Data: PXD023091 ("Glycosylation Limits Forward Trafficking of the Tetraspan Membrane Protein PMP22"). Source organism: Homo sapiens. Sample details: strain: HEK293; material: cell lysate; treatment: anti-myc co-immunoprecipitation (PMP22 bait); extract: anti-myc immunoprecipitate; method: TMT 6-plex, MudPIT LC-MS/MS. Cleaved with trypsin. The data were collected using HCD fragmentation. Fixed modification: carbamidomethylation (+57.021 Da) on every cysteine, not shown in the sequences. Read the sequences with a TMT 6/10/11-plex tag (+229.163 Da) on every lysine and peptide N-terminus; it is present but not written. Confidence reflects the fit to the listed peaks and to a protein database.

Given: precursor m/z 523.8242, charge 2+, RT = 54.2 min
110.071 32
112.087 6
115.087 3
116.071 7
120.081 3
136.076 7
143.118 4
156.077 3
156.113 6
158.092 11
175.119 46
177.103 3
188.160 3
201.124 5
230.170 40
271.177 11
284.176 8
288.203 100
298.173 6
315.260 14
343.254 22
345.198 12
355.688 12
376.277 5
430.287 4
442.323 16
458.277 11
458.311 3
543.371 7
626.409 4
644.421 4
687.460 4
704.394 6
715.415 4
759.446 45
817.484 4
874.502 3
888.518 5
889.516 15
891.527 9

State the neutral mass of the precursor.
Applying (m/z − 1.00728) × 2 yields 1045.634 Da.

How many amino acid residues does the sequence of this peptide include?
Number of residues: 7.

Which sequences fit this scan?
IVTTDLR (99%)

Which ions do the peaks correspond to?
imm R-NH3 112.087
y1-NH3 158.092
y1 175.119
VT internal 201.124
intact tag 230.170
y2-NH3 271.177
y2 288.203
a1 315.260
b1 343.254
b2 442.323
b3 543.371
b4-H2O 626.409
b4 644.421
y6 704.394
b5 759.446

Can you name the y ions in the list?
y1, y2 and y6.